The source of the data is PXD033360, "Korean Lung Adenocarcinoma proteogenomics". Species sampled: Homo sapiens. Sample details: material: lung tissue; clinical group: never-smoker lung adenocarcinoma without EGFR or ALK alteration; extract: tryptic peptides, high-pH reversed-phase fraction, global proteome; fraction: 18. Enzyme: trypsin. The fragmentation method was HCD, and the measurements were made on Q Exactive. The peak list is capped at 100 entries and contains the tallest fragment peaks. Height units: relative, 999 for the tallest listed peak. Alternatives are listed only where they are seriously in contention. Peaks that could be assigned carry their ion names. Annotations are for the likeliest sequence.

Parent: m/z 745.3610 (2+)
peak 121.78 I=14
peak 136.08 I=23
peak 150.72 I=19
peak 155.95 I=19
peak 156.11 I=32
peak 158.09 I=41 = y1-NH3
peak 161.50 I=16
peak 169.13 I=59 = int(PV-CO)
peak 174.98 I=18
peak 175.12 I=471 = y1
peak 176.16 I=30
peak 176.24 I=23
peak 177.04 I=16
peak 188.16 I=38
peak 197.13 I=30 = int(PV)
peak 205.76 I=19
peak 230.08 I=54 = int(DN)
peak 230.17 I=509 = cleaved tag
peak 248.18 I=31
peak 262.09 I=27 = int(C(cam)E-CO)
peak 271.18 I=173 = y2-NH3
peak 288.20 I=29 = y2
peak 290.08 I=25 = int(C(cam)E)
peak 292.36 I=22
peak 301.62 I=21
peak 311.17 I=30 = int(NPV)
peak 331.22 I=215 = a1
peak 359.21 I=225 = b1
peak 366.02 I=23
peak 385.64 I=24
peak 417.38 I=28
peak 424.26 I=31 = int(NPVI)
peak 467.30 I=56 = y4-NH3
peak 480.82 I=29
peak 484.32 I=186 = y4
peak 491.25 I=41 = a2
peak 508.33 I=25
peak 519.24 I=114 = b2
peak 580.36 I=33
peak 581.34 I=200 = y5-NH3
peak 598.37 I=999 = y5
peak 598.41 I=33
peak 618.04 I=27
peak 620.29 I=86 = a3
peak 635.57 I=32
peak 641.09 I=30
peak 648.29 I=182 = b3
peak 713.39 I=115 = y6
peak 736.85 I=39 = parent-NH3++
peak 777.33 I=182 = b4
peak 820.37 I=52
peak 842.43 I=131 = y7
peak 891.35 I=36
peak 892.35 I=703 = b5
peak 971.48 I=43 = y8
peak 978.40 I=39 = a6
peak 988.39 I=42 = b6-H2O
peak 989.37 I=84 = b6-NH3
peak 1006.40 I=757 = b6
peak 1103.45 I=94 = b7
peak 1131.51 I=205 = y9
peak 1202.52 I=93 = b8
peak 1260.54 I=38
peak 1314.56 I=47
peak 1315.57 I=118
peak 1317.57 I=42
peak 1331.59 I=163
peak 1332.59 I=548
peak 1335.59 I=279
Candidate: (tmt)-EC(cam)EEDNPVIR (prob. 99%)
Modifications: a TMT 6/10/11-plex tag on the N-terminus and carbamidomethylation on C2
Calculated mass: 1488.7081 Da
Error: -0.5 ppm
Bonds covered: 9 of 9
From protein: Kinesin-like protein KIF13B (KIF13B, Q9NQT8)
Position in protein: 772-781
Protein's organism: Homo sapiens
Order not shown by the fragments: none